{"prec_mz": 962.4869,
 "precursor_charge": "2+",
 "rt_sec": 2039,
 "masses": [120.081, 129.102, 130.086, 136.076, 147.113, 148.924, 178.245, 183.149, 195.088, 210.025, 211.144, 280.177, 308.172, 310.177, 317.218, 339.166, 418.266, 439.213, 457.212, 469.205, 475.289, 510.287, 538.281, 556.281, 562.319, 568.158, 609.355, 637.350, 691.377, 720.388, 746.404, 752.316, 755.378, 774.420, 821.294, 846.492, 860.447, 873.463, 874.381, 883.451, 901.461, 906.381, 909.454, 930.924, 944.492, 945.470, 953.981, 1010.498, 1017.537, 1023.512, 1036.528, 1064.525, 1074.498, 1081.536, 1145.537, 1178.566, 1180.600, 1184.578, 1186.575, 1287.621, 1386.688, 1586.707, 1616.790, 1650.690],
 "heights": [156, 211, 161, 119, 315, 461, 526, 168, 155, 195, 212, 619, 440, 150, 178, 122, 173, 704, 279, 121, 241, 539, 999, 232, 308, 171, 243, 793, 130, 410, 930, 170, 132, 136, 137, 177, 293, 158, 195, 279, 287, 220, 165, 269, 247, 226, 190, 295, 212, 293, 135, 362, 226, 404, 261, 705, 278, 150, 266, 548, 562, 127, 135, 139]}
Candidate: H(cam)IMVVTYYNPSSGTGIK
Assignment confidence: 60%
Other contenders: (cam)-HIMVVTYYNPSSGTGIK (confidence 30%)
The site of the modification is ambiguous.
Measured neutral mass: 1922.959 Da
Annotated peaks, taking the likeliest candidate: 129.102 -> y_1-H2O, 130.086 -> y_1-NH3, 136.076 -> immonium Y, 147.113 -> y_1, 280.177 -> a_2, 308.172 -> b_2, 317.218 -> y_3, 418.266 -> y_4, 439.213 -> b_3, 475.289 -> y_5, 510.287 -> a_4, 538.281 -> b_4, 562.319 -> y_6, 609.355 -> a_5, 637.350 -> b_5, 720.388 -> b_6-H2O, 746.404 -> y_8, 860.447 -> y_9, 873.463 -> a_7, 883.451 -> b_7-H2O, 901.461 -> b_7, 953.981 -> precursor-NH3^2+, 1023.512 -> y_10, 1036.528 -> a_8, 1064.525 -> b_8, 1178.566 -> b_9, 1186.575 -> y_11, 1287.621 -> y_12, 1386.688 -> y_13, 1616.790 -> y_15

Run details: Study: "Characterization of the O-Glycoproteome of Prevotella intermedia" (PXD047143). The sample is from Prevotella intermedia ATCC 25611 = DSM 20706. Recorded for this sample: strain: ATCC 25611. Peptides were generated by digestion with trypsin. Acquired on Orbitrap Fusion Lumos.